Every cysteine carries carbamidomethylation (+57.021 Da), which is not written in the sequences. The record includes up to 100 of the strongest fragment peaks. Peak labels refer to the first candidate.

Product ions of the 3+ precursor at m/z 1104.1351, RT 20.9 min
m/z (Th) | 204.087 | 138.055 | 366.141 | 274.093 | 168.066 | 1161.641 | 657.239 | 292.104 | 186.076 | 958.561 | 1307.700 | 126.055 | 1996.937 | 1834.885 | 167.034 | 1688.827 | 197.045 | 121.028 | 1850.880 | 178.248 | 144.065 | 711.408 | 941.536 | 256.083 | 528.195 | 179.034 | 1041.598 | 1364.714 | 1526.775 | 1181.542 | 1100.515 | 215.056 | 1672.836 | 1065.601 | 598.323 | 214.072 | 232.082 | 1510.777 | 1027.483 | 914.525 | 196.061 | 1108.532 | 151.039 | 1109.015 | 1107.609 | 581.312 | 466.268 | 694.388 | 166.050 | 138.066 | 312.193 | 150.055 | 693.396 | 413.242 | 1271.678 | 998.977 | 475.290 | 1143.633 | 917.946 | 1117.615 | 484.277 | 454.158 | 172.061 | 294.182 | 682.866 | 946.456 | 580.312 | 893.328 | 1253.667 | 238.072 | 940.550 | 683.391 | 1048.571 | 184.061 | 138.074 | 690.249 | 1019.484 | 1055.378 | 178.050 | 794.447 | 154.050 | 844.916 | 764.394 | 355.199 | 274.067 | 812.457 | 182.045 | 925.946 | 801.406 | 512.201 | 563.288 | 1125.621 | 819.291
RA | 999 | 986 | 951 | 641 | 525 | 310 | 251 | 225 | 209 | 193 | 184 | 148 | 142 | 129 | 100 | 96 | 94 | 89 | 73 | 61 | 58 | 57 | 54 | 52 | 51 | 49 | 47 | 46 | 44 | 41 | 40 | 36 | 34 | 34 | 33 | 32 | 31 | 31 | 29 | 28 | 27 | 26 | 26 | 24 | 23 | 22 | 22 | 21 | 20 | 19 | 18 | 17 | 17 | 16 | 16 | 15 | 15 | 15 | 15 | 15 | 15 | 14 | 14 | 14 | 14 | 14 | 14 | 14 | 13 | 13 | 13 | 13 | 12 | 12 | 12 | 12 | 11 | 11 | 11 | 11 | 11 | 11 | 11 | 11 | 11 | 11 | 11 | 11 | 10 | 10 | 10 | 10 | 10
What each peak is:
m/z 475.290: y4
m/z 312.193: b3
m/z 413.242: b4
m/z 484.277: b5
m/z 598.323: b6
m/z 711.408: b7
m/z 812.457: b8
m/z 294.182: b3-H2O
m/z 466.268: b5-H2O
m/z 580.312: b6-H2O
m/z 693.396: b7-H2O
m/z 694.388: b7-NH3
m/z 794.447: b8-H2O
m/z 138.055: HexNAc fragment oxonium
m/z 144.065: HexNAc fragment oxonium
m/z 168.066: HexNAc-2H2O oxonium
m/z 186.076: HexNAc-H2O oxonium
m/z 204.087: HexNAc oxonium
m/z 274.093: NeuAc-H2O oxonium
m/z 292.104: NeuAc oxonium
m/z 366.141: HexHexNAc oxonium
m/z 512.201: HexHexNAcFuc oxonium
m/z 528.195: Hex2HexNAc oxonium
m/z 657.239: HexHexNAcNeuAc oxonium
m/z 682.866: Y2++
m/z 844.916: Y4++
m/z 925.946: Y5++
m/z 958.561: Y0
m/z 1161.641: Y1
m/z 1307.700: Y1+Fuc
m/z 1364.714: Y2
m/z 1510.777: Y2+Fuc
m/z 1526.775: Y3
m/z 1688.827: Y4
m/z 1850.880: Y5
m/z 581.312: b6-H2O isotope
Proposed sequence: TPLTAN(HexNAc4Hex5Fuc1NeuAc2)ITK as its M+1 isotope
Confidence: highly likely
Other possibilities: none
Theoretical neutral mass: 3308.3799 Da
Explained intensity: 77%
Neutral mass: 3309.383 Da (M+1 peak)

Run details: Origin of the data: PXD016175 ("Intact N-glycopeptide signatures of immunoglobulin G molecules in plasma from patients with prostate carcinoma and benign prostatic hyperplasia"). Organism of origin: Homo sapiens. The study asks whether site-specific intact N-glycopeptide profiles of plasma immunoglobulin G can tell prostate carcinoma apart from benign prostatic hyperplasia before surgery. Purified plasma IgG from patients in each group was digested, enriched for glycopeptides and analysed by label-free LC-MS/MS, giving subclass- and site-specific quantification. Recorded for this sample: material: blood plasma, purified IgG; clinical group: benign prostatic hyperplasia; extract: HILIC N-glycopeptide enrichment. The peptides come from proteins digested with trypsin. The peptide ions were fragmented by HCD; the mass spectrometer was Orbitrap Fusion Lumos.